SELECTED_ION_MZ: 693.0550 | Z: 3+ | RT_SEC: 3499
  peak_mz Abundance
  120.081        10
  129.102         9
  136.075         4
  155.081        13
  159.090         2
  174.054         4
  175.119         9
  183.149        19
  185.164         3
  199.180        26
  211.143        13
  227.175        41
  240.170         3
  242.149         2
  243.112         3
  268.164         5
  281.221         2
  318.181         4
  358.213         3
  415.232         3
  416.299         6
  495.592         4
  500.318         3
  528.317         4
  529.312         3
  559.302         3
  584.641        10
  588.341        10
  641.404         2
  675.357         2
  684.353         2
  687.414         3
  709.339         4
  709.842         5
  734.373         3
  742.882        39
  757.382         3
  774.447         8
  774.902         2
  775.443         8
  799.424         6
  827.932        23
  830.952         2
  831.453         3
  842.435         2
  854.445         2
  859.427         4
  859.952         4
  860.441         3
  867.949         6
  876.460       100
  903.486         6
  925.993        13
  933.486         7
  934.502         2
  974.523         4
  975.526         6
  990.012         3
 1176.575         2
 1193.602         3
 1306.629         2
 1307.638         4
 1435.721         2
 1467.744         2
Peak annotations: 175.12 y1; 559.30 y4; 859.43 y7; 742.88 y12(2+); 799.42 y13(2+); 827.93 y14(2+); 876.46 y15(2+); 584.64 y15(3+); 925.99 y16(2+); 227.18 b2; 734.37 y12-17(2+); 867.95 y15-17(2+); 199.18 a2; 155.08 internal PG; 183.15 internal LP-28; 211.14 internal LP; 268.16 internal PGL; 159.09 immonium W
Rank 1: LLVPGLPC(cam)LVRGGWPWTR
ID confidence: 0.90
Modifications: carbamidomethylation on C8; Molecular formula: C98H153N27O21S; Calculated mass: 2076.1455 Da; Error: -1.1 ppm; Explained intensity: 65%; Bond coverage: 8 of 17; Precursor neutral mass: 2076.143 Da

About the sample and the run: Experimental condition: run type: standard. Spectra were acquired by HCD fragmentation. Source: synthetic peptides.